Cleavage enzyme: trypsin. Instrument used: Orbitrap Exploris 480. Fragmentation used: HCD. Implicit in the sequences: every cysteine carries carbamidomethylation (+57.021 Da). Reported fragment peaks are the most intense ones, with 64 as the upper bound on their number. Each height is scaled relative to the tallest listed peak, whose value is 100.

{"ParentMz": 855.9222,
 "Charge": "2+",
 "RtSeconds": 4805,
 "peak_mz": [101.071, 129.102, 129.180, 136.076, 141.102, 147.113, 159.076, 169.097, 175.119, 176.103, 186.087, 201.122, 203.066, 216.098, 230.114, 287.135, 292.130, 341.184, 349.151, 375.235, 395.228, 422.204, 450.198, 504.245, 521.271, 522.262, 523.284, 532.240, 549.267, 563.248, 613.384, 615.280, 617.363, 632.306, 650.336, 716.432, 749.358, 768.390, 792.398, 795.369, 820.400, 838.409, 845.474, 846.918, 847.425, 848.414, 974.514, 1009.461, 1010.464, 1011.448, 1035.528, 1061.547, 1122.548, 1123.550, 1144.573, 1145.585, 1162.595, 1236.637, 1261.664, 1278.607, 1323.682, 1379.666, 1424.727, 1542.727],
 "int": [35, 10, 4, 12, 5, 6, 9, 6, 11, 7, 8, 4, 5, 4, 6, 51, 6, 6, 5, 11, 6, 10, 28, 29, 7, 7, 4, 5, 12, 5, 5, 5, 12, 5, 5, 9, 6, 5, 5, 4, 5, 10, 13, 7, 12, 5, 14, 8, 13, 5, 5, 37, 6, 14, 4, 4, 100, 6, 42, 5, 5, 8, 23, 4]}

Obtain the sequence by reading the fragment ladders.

The precursor appears at m/z 855.9222 with charge 2+; its neutral mass is 1709.830 Da.

Beginning at water plus a proton (19.018), read the y ions from the C-terminus:
y1 175.119: +156.101 = R
y3 375.235: +200.116 = a gap consistent with L/I + S, or T + V
y5 617.363: +242.128 = a gap consistent with E + L/I, or K + N
y6 716.432: +99.069 = V
y7 845.474: +129.042 = E
y8 974.514: +129.040 = E
y9 1061.547: +87.033 = S
y10 1162.595: +101.048 = T
y11 1261.664: +99.069 = V
y12 1424.727: +163.063 = Y
Mass difference, last y ion to MH+: 286.11 = a stretch that the mass alone does not identify

b series, N-terminal end first, starting from the mass of a proton (1.007):
b2 159.076: +158.069 = a gap consistent with A + S, or G + T
b3 287.135: +128.059 = Q
b4 450.198: +163.063 = Y
b5 549.267: +99.069 = V

So far the sequence reads {158.069}QYVTSEEV{242.128}{200.116}R, with masses in place of the unread parts.

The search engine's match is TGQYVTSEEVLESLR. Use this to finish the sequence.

158.069 = TG (calculated 158.069)
242.128 = LE (calculated 242.127)
200.116 = SL (calculated 200.116)
Total: 1709.847 Da calculated, 1709.830 Da from the precursor.

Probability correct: 0.90
Peak annotations: 101.071 -> immonium Q, 136.076 -> immonium Y, 159.076 -> b2, 175.119 -> y1, 186.087 -> int(GQ), 201.122 -> int(VT), 287.135 -> b3, 292.130 -> int(QY), 349.151 -> int(GQY), 375.235 -> y3, 422.204 -> a4, 450.198 -> b4, 521.271 -> a5, 532.240 -> b5-NH3, 549.267 -> b5, 617.363 -> y5, 632.306 -> b6-H2O, 716.432 -> y6, 768.390 -> y13-NH3++, 845.474 -> y7, 846.918 -> p-H2O++, 847.425 -> p-NH3++, 974.514 -> y8, 1061.547 -> y9, 1162.595 -> y10, 1261.664 -> y11, 1424.727 -> y12